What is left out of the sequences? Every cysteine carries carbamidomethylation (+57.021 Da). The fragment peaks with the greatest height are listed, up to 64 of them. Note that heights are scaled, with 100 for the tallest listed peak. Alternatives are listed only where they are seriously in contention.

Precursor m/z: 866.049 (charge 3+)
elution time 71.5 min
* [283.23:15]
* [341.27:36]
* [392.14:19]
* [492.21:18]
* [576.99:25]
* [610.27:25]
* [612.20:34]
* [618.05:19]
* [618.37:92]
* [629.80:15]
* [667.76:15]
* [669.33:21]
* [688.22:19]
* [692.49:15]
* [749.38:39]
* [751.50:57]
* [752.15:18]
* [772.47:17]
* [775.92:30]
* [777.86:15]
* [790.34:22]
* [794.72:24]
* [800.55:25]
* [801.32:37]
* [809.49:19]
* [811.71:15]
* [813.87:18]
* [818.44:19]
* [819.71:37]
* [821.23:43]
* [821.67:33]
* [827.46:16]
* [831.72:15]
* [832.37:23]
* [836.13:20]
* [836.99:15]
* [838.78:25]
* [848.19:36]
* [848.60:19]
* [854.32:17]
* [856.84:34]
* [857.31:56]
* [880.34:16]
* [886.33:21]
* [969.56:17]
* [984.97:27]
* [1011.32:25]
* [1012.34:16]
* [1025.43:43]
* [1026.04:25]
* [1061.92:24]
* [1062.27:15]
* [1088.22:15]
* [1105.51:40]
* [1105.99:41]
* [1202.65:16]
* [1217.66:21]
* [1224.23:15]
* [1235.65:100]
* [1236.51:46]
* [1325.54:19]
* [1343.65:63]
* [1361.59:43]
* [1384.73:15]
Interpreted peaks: 392.14 y(3), 749.38 y(6), 1025.43 y(8), 1235.65 y(10), 618.37 y(10)(2+), 667.76 y(11)(2+), 1061.92 y(18)(2+), 1105.99 y(19)(2+), 1361.59 b(13), 1217.66 y(10)-H2O, 1343.65 b(13)-H2O, 1202.65 b(22)-H2O(2+), 1236.51 y(10)+i
Call: EGTVSTDEEEGKVPIEFDNQGCR
Conf.: fairly high, 90%
Also possible: none
Intensity explained: 32%
Bonds covered: 7 of 22
Source protein: von Hippel-Lindau disease tumour suppressor beta domain-containing protein (AB1Y20_018209, A0AB34JMT3)
Position in protein: 310-332
Protein's organism: Prymnesium parvum
Stretches of unproven order: E1-V4, T6-K12, P14-I15, E16-F17, D18-Q20, G21-R23

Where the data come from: The sample analysed here came from Prymnesium parvum. Conditions of this sample: strain: 12B1; material: lyophilized cell pellet; extract: tryptic peptides (urea/SDS lysate). The proteins were cleaved with trypsin. Instrument and fragmentation method: Orbitrap Fusion, CID. Fragment m/z values are accurate only to about 0.5.